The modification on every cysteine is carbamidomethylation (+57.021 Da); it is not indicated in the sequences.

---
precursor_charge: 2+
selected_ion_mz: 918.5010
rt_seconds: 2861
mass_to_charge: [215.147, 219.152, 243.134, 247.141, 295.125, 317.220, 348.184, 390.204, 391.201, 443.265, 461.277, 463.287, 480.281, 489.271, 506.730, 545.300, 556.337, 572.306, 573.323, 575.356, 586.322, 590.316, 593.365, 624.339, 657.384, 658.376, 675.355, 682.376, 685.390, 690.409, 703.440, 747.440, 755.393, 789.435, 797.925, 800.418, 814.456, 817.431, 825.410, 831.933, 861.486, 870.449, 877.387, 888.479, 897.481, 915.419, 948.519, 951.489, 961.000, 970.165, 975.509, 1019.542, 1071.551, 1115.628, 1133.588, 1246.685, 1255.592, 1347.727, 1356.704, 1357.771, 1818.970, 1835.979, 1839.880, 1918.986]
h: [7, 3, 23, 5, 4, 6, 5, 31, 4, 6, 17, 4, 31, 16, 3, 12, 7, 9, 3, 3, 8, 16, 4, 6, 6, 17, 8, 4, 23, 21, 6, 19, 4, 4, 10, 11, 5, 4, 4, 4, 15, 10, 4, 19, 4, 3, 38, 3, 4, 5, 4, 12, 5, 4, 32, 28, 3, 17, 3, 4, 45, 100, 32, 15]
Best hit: LEFVTLNASNGPIYIGK - 99%
Chemical formula: C85H134N20O25
Explained intensity: 64%
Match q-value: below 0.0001
Stretches of unproven order: L1-E2, I15-K17
Assignments: 1835.979 is prec, 948.519 is y9, 1133.588 is y11, 480.281 is y4, 390.204 is b3, 1246.685 is y12, 685.390 is b6-H2O, 243.134 is b2, 690.409 is y6, 888.479 is b8, 747.440 is y7, 461.277 is a4, 1347.727 is y13, 489.271 is b4, 590.316 is b5, 861.486 is y8, 1019.542 is y10, 800.418 is b7-NH3, 572.306 is b5-H2O, 317.220 is y3, 1071.551 is b10-H2O, 975.509 is b9, 817.431 is b7, 593.365 is y5, 1356.704 is b13

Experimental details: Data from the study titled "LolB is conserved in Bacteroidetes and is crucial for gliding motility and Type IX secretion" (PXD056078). The origin of the sample is Flavobacterium johnsoniae. Digested with trypsin. Mass spectrometer: timsTOF Pro.